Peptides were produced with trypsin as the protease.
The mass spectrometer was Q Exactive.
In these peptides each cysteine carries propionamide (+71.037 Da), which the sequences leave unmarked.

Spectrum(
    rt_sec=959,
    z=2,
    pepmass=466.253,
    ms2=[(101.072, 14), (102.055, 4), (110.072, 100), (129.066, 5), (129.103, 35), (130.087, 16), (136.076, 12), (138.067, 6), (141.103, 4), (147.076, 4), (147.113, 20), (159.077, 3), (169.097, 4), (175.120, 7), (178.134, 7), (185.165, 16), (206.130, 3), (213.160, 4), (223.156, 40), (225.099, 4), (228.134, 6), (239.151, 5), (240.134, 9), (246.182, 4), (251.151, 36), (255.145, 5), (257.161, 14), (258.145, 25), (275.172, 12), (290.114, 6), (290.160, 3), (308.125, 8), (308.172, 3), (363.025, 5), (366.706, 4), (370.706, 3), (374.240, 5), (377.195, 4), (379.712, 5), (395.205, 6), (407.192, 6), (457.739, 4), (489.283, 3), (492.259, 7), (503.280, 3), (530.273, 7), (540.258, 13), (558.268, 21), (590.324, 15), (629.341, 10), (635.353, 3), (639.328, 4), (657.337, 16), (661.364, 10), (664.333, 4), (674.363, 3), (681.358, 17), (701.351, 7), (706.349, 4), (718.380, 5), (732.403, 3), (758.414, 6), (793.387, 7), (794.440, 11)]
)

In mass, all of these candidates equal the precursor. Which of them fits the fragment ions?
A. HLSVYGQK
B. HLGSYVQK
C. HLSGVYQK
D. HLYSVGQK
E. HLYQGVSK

Option B, HLGSYVQK.

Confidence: 0.99
Fragment annotation:
101.072,imm Q
110.072,imm H
129.103,y1-H2O
130.087,y1-NH3
136.076,imm Y
147.113,y1
223.156,a2
228.134,int(VQ)
251.151,b2
257.161,y2-H2O
258.145,y2-NH3
275.172,y2
290.114,int(GSY-H2O)
290.160,b3-H2O
308.125,int(GSY)
308.172,b3
374.240,y3
377.195,b4-H2O
395.205,b4
407.192,int(GSYV)
457.739,precursor-NH3(2+)
530.273,a5
540.258,b5-H2O
558.268,b5
629.341,a6
639.328,b6-H2O
657.337,b6
664.333,y6-NH3
681.358,y6
794.440,y7